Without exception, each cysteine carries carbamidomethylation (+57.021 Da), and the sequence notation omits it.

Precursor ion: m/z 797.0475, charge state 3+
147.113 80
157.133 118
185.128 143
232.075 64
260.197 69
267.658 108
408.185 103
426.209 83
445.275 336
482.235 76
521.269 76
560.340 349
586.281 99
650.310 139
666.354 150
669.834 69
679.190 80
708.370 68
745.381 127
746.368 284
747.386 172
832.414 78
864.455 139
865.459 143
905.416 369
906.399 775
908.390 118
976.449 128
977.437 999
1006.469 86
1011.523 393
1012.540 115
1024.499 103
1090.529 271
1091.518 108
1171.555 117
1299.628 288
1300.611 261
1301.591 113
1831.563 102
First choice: ALSAVHSPTFCQLACGQ(deam)DGQLK, very likely, 95%
Modified residues: deamidation on Q17 | Formula: C101H161N29O34S2 | Mass error: +0.2 ppm | Matched intensity: 61% | Protein match: Ribonucleoprotein PTB-binding 1 (RAVER1, Q8IY67) | Position in protein: 241-262 | Order taken from the database: A1-L2, S3-S7, P8-T9, G16-D18, G19-Q20
Annotation: 147.113 y1, 157.133 a2, 185.128 b2, 232.075 internal AC, 260.197 y2, 445.275 y4, 586.281 b11(2+), 650.310 b12(2+), 666.354 b7, 746.368 y7, 864.455 b9, 865.459 b9 iso1, 906.399 y8, 977.437 y9, 1011.523 b10, 1090.529 y10, 1171.555 b11, 1299.628 b12

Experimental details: The analysed material came from Homo sapiens. Sample conditions: strain: NB4; material: cells; medium: RPMI-1640; method: label-free nanoLC-MS/MS, Q Exactive, Top10 HCD. Protein cleavage by trypsin. Fragmentation used: HCD.